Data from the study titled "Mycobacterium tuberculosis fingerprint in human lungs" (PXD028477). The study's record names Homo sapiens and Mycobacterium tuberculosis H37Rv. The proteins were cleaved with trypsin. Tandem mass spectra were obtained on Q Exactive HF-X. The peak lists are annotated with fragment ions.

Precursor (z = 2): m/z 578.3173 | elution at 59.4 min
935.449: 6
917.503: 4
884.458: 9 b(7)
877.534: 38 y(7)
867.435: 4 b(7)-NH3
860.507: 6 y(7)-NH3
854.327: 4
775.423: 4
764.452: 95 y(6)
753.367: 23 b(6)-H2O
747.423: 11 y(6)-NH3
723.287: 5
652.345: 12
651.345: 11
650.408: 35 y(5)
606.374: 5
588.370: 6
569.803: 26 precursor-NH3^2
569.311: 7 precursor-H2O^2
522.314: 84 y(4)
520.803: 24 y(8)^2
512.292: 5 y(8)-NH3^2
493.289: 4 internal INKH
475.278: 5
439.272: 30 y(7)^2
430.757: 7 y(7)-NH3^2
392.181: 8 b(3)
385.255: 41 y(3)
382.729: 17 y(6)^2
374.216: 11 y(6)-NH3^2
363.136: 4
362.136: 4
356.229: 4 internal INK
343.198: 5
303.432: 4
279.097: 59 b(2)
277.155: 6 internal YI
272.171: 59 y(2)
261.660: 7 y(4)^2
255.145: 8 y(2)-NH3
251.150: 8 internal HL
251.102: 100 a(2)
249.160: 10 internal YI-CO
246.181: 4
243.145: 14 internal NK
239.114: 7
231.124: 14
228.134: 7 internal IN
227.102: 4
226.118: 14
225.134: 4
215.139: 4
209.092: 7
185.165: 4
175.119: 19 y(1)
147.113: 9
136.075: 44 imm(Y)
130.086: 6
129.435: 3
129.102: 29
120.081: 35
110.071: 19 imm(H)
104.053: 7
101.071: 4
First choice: DYINKHLPR (0.99)
Modified residues: none
Formula: C52H82N16O14
Precursor mass error: +0.4 ppm
Bonds covered: 8 of 8
From protein: Alpha-2-HS-glycoprotein (AHSG, P12763)
Position in protein: 46-54
Taxon: Bos taurus
Peptide ends: one end was not made by the enzyme